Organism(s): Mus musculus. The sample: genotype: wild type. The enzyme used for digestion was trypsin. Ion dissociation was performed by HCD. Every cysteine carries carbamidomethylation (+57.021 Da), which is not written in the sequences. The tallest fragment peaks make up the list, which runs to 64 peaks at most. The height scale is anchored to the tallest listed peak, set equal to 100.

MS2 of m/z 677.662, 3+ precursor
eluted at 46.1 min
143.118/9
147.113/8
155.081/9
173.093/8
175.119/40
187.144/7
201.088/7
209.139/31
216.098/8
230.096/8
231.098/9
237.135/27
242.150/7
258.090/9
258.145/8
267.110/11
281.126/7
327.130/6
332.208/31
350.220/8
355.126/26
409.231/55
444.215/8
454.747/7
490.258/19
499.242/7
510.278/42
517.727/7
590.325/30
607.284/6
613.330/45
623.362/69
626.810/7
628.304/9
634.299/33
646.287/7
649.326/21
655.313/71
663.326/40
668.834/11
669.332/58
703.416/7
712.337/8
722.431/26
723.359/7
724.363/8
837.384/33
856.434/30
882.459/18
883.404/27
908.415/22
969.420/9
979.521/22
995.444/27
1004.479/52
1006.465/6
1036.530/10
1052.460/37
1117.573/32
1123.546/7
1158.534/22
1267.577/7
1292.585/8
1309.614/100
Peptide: SRAEYTEASGPCVLTPHR - 0.99
Modified residues: only the fixed ones
Chemical formula: C85H135N27O29S
Share of listed intensity explained: 34%
Protein match: 2-aminoethanethiol dioxygenase (Ado, Q6PDY2)
Protein positions: 158-175
Protein's organism: Mus musculus
Observed mass: 2029.964 Da
Assignments: y1 +R 175.119 | y3 +PH 409.231 | y4 +T 510.278 | y5 +L 623.362 | y6 +V 722.431 | y7 +C 882.459 | y8 +P 979.521 | y8^2 490.258 | y9 +G 1036.530 | y10 +S 1123.546 | b4 444.215 | b5 +Y 607.284 | b7 +TE 837.384 | b8 +A 908.415 | b9 +S 995.444 | b10 +G 1052.460 | b10-H2O^2 517.727 | internal-ASG 216.098